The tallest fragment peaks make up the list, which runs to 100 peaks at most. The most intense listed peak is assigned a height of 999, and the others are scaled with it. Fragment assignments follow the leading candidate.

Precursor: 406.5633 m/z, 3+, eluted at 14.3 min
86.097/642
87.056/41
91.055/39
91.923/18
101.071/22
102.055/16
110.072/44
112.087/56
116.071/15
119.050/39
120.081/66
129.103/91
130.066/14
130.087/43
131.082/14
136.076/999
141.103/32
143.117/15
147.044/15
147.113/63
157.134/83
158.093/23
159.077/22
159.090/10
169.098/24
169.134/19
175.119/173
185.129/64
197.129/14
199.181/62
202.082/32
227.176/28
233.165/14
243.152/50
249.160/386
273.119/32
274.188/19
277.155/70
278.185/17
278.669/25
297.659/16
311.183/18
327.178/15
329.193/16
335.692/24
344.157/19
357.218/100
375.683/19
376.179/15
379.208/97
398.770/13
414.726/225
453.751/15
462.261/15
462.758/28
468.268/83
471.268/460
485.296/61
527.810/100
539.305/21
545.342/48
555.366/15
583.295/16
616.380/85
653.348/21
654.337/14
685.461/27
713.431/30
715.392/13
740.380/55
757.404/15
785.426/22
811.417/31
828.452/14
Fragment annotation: y1 at 175.119, y4 at 485.296, y4^2 at 243.152, y5^2 at 278.669, y6^2 at 335.692, y7 at 757.404, y7^2 at 379.208, y8 at 828.452, y8^2 at 414.726, y9^2 at 471.268, y10^2 at 527.810, b2 at 277.155, y1-NH3 at 158.093, y4-NH3 at 468.268, y5-NH3 at 539.305, y6-NH3 at 653.348, y6-NH3^2 at 327.178, y7-NH3 at 740.380, y8-NH3 at 811.417, y9-H2O^2 at 462.261, y9-NH3^2 at 462.758, a2 at 249.160, internal-AS-CO at 131.082, internal-AP-CO at 141.103, internal-LA-CO at 157.134, internal-AS at 159.077, internal-AP at 169.098, internal-LA at 185.129, internal-LL-CO at 199.181, internal-SN at 202.082, internal-LL at 227.176, internal-ASN at 273.119, internal-PGR at 311.183, internal-ASNA at 344.157, imm. L/I at 86.097, imm. N at 87.056, imm. R-NH3 at 112.087, imm. Y at 136.076
Putative peptide: YLLASNAPGRR
Conf.: 0.99
Modifications: none
Formula: C53H88N18O15
Bonds covered: 8 of 10
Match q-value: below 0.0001
Organism: Mus musculus
Neutral mass: 1216.668 Da

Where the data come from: Material from Mus musculus was analysed. Recorded for this sample: strain: GAN-KP gastric cancer cells; material: extracellular vesicles from conditioned medium. The proteins were cleaved with trypsin. The instrument in this experiment was Q Exactive.